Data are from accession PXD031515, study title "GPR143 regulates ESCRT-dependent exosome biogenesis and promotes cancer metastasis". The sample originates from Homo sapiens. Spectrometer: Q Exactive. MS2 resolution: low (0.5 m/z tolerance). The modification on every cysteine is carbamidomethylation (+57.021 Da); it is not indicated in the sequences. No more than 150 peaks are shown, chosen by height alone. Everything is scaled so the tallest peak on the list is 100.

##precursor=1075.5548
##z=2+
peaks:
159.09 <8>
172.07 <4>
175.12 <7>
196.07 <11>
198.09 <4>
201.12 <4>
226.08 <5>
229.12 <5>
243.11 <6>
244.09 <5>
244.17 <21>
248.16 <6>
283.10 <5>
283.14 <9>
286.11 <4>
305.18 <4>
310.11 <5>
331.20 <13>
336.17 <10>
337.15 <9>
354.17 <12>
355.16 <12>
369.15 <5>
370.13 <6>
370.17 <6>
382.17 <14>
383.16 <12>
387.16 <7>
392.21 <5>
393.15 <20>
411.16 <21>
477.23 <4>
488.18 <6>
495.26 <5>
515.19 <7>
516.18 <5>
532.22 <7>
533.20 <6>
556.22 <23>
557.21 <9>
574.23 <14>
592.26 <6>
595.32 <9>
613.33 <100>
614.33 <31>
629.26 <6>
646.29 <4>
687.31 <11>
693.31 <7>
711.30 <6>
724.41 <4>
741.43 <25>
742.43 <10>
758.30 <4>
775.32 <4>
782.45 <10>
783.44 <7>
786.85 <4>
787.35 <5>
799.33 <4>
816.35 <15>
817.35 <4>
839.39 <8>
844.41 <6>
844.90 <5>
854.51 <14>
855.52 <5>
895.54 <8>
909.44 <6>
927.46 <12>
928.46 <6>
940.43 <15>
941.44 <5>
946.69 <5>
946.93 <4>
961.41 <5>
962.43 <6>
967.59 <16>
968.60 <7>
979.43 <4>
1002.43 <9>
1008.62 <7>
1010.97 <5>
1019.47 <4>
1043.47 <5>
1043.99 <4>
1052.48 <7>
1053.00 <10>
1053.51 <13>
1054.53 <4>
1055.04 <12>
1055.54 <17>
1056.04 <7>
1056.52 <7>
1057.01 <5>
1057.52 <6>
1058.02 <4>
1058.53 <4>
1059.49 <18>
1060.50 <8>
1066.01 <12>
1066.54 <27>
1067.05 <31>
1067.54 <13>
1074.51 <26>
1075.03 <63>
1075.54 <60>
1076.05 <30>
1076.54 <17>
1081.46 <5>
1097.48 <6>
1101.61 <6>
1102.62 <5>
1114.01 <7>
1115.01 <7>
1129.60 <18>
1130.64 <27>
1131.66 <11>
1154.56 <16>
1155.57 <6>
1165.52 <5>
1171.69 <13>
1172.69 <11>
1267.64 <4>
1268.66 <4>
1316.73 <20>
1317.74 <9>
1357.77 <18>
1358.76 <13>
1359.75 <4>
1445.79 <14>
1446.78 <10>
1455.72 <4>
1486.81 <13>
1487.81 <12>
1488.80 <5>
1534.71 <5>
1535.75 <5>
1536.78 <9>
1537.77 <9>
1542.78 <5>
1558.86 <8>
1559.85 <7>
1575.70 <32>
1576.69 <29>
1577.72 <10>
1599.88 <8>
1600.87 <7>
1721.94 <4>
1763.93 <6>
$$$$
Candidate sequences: unassigned
Precursor neutral mass: 2149.095 Da